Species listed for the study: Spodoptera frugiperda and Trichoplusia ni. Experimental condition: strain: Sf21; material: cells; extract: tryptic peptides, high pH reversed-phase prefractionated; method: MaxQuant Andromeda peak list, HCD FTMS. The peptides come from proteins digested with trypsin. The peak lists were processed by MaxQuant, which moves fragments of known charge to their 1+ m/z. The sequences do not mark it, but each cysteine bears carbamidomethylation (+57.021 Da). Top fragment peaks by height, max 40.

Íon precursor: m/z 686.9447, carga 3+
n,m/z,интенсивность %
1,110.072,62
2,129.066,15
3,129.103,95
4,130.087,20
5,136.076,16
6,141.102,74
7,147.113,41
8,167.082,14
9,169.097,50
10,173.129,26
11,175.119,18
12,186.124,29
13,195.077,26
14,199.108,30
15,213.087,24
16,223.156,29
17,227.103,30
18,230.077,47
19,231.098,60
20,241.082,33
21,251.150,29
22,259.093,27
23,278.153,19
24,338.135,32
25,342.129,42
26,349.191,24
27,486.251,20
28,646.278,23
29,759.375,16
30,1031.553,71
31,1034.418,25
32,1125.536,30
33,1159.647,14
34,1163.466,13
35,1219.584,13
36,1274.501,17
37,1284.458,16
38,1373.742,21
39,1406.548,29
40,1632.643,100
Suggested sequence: EEPAPEDQECDLCHAMK, firm, 99%
Modified residues: only the fixed ones
Molecular formula: C82H127N23O33S3
Precursor error: -0.3 ppm
Share of listed intensity explained: 66%
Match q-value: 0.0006
Stretches of unproven order: P3-A4, P5-E6, D7-Q8, C10-L12
Labelled peaks:
1632.643  y13
129.103  y1-H2O
141.102  int(PA-CO)
110.072  imm H
231.098  a2
169.097  int(PA)
342.129  int(PED)
147.113  y1
241.082  b2-H2O
338.135  b3-H2O
199.108  int(EP-CO)
227.103  int(EP)
1406.548  y11
259.093  b2
1034.418  y8
349.191  y3
646.278  y5
130.087  y1-NH3
486.251  y4
278.153  y2
1274.501  y10-NH3
1163.466  y9